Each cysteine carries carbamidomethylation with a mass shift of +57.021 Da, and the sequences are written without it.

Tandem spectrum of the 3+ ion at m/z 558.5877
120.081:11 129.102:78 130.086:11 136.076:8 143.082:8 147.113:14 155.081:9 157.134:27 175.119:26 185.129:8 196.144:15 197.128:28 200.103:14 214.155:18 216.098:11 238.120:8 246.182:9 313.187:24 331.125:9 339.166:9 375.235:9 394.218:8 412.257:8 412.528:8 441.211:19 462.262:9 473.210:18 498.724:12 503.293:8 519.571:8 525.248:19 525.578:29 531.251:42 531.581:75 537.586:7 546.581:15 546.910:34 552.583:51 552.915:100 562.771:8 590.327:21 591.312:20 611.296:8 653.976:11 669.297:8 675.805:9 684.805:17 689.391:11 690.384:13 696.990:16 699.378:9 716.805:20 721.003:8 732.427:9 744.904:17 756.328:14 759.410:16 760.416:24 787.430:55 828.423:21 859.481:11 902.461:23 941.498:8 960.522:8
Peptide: QLDEKDAM(+15.99)VSQLSR and a calcium ion in place of two protons (+37.947 Da), position not fixed by the fragments
Match probability: 0.40
Observed mass: 1672.741 Da
Identified fragments:
175.119  y1
214.155  a2
339.166  b3-H2O
375.235  y3
503.293  y4
552.583  parent-H2O^3
552.915  parent-NH3^3
590.327  y5
684.805  y12-CH4SO^2
689.391  y6
716.805  y12^2

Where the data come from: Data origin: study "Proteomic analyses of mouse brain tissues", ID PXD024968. The sample is from Mus musculus. Digestion enzyme: trypsin. Run on Q Exactive HF, fragmented with HCD.